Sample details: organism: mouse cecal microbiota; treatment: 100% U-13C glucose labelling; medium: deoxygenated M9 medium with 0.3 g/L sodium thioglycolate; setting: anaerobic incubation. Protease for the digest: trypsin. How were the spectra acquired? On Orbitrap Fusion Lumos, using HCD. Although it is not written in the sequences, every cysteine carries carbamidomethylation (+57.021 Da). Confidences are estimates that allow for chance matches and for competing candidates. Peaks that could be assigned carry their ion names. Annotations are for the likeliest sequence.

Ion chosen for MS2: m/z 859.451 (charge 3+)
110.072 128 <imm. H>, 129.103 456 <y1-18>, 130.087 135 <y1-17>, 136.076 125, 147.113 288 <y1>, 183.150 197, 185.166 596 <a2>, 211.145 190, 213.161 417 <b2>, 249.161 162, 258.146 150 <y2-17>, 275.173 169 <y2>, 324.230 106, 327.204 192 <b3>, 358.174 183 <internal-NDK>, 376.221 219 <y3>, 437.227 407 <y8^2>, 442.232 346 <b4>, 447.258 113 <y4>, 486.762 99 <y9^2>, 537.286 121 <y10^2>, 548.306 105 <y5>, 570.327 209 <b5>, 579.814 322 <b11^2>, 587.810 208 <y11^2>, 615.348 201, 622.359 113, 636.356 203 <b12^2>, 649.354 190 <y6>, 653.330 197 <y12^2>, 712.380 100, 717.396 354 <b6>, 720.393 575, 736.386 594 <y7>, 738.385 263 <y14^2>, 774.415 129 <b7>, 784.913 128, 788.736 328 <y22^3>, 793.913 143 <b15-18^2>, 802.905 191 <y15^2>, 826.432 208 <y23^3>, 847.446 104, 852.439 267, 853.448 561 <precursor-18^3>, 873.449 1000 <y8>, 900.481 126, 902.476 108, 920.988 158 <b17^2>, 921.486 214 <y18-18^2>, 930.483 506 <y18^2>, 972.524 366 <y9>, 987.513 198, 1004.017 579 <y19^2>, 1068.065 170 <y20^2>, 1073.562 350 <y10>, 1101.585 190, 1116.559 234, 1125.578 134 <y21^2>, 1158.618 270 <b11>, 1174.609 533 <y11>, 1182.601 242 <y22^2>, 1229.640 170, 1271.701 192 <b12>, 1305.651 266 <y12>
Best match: VLNDKFGVVEGLMTTVHSTTATQK
Certainty: confident
Formula: C112H186N30O37S | Monoisotopic mass: 2575.3316 Da | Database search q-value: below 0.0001 | Residues the ladder does not order: none
Likely interfering peptide: YLPIIESGLDPNAVSK, charge 2, m/z 858.46; its peaks: 615.348 = y6; 900.481 = y9; 987.513 = y10; 1101.585 = b10; 1116.559 = y11; 1229.640 = y12